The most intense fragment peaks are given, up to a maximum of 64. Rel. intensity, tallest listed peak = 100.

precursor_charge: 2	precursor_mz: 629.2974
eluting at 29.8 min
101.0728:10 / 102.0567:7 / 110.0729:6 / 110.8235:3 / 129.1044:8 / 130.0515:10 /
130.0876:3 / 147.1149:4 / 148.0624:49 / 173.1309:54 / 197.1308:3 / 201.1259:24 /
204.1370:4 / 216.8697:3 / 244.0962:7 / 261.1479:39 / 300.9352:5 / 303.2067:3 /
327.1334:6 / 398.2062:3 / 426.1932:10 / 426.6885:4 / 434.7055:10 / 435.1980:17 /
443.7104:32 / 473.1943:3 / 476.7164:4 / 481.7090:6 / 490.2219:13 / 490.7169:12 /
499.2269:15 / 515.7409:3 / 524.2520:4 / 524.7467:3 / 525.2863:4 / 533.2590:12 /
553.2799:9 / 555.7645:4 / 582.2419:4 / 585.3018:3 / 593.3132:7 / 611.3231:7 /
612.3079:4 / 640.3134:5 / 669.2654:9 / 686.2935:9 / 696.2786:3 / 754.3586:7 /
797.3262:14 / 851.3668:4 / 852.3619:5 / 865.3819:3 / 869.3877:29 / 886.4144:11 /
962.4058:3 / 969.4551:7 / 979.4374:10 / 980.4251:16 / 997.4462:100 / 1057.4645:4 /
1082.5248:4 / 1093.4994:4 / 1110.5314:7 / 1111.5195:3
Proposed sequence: SLTNHSNDQIE 99%
Molecular formula: C50H80N16O22
Theoretical neutral mass: 1256.5633 Da
Backbone bonds with an ion: 7 of 10
Protein: Bifunctional lysylphosphatidylglycerol flippase/synthetase MprF (mprF, A0AAW9K4I0)
Location: 847-857
Taxon: Carnobacterium maltaromaticum
Measured neutral mass: 1256.580 Da
Residues whose order the peaks leave open: S1-L2, T3-H5
Fragment ions: b9 = 997.4462; a2 = 173.1309; y1 = 148.0624; y2 = 261.1479; b8 = 869.3877; b2 = 201.1259; b8(2+) = 435.1980; b9-NH3 = 980.4251; b9(2+) = 499.2269; b9-H2O(2+) = 490.2219; b9-NH3(2+) = 490.7169; y1-H2O = 130.0515; immonium Q = 101.0728; b8-H2O(2+) = 426.1932; b9-H2O = 979.4374; b5 = 553.2799; internal DQ = 244.0962; a9 = 969.4551; immonium E = 102.0567; b7 = 754.3586; b10 = 1110.5314; immonium H = 110.0729; b6 = 640.3134; b8-NH3 = 852.3619; a5 = 525.2863; b10(2+) = 555.7645; y9 = 1057.4645; b10-NH3 = 1093.4994; b4-H2O = 398.2062

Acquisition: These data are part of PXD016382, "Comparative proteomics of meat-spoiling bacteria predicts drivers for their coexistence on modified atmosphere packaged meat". Sample conditions: material: bacterial cells; medium: meat simulation medium; time: exponential growth phase. The digest was prepared with trypsin. Which instrument and fragmentation? Q Exactive HF-X and HCD.